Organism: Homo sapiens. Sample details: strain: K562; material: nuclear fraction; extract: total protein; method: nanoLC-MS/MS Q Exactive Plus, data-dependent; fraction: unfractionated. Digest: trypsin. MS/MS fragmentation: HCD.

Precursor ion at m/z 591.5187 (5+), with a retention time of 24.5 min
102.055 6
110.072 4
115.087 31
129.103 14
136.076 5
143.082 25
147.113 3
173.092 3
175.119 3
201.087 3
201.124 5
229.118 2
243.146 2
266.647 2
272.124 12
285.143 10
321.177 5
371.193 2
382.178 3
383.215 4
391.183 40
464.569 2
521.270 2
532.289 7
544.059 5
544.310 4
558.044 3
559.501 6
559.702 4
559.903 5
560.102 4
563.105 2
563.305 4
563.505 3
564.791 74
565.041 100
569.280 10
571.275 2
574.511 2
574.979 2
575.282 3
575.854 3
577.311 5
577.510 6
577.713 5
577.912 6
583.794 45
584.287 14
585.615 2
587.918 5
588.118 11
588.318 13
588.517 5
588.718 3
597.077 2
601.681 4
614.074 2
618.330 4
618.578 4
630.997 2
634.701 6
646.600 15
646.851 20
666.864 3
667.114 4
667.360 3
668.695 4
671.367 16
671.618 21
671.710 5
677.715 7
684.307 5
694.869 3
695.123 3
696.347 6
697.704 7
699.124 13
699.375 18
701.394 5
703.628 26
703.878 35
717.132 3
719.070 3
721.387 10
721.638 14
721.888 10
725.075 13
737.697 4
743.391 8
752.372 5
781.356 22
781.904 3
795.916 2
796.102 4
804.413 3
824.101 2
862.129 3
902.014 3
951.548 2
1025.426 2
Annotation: 175.119: y1 +R; 383.215: y3 +HA; 569.280: y5 +GE; 285.143: y5(2+); 684.307: y6 +D; 781.356: y7 +P; 391.183: y7(2+); 1025.426: y9 +ED; 795.916: y14(2+); 630.997: y17(3+) +SGR; 668.695: y18(3+) +L; 697.704: y19(3+) +S; 743.391: y20(3+) +H; 824.101: y22(3+) +NK; 563.105: y25(5+) +EVL; 577.311: y26(5+) +A; 143.082: b2 +AA; 272.124: b3 +E; 371.193: b4 +V; 725.075: b20(3+); 382.178: y7-H2O(2+); 115.087: a2; 587.918: prec-H2O(5+); 588.118: prec-NH3(5+); 102.055: immonium E; 110.072: immonium H; 563.305: y25(5+) iso1; 563.505: y25(5+) iso2; 577.510: y26(5+) iso1; 577.713: y26(5+) iso2; 577.912: y26(5+) iso3; 588.318: prec-NH3(5+) iso1; 588.517: prec-NH3(5+) iso2; 588.718: prec-NH3(5+) iso3
Best hit: AAEVLNKHSLSGRPLKVKEDPDGEHAR (prob. 0.99)
Theoretical neutral mass: 2952.5530 Da
Precursor error: +1.4 ppm
From protein: Heterogeneous nuclear ribonucleoprotein M (HNRNPM, P52272)
Residues the ladder does not order: N6-K7, S11-R13, P14-K18, E19-D20, G23-E24, H25-A26